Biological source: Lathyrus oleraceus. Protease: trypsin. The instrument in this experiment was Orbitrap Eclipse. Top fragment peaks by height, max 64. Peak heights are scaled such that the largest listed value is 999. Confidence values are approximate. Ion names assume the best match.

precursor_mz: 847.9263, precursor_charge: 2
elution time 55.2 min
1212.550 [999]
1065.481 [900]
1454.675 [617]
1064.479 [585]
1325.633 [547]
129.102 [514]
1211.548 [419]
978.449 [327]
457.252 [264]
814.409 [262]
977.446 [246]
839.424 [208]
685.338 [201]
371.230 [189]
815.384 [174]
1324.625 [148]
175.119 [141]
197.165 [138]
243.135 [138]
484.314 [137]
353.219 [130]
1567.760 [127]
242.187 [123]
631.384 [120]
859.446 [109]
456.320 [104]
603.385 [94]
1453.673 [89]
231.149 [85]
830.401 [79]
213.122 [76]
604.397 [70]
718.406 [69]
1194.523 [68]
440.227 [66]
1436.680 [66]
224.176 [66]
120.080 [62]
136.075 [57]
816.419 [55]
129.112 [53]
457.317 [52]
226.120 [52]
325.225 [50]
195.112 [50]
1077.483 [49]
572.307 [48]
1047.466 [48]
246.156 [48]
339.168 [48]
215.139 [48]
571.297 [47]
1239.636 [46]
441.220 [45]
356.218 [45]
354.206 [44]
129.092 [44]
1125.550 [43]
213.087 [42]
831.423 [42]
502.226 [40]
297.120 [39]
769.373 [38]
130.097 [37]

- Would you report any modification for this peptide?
  No reportable modification.

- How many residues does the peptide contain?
  It contains 14 residues.

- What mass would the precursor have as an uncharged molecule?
  That works out to 1693.838 Da: (m/z − 1.00728) × 2.

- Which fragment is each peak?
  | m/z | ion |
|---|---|
| 120.080 | immonium F |
| 129.112 | immonium R |
| 136.075 | immonium Y |
| 175.119 | y1 |
| 224.176 | b2-H2O |
| 242.187 | b2 |
| 246.156 | y2 |
| 353.219 | b3-H2O |
| 354.206 | b3-NH3 |
| 356.218 | int. LEL |
| 371.230 | b3 |
| 440.227 | y4-NH3 |
| 456.320 | a4 |
| 457.252 | y4 |
| 484.314 | b4 |
| 571.297 | y5 |
| 603.385 | a5 |
| 631.384 | b5 |
| 685.338 | y6 |
| 839.424 | precursor-NH3^2 |
| 977.446 | y8 |
| 1064.479 | y9 |
| 1194.523 | y10-NH3 |
| 1211.548 | y10 |
| 1324.625 | y11 |
| 1453.673 | y12 |

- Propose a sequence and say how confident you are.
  {"KLELFSYENNPNAR": "secure, 99%"}

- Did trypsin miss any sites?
  1, on the C-terminal side of K1.

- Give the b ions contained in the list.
  b2, b3, b4 and b5.

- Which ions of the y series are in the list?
  y1, y2, y4, y5, y6, y8, y9, y10, y11 and y12.

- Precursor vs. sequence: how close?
  Calc. m/z 847.9285, error -2.6 ppm.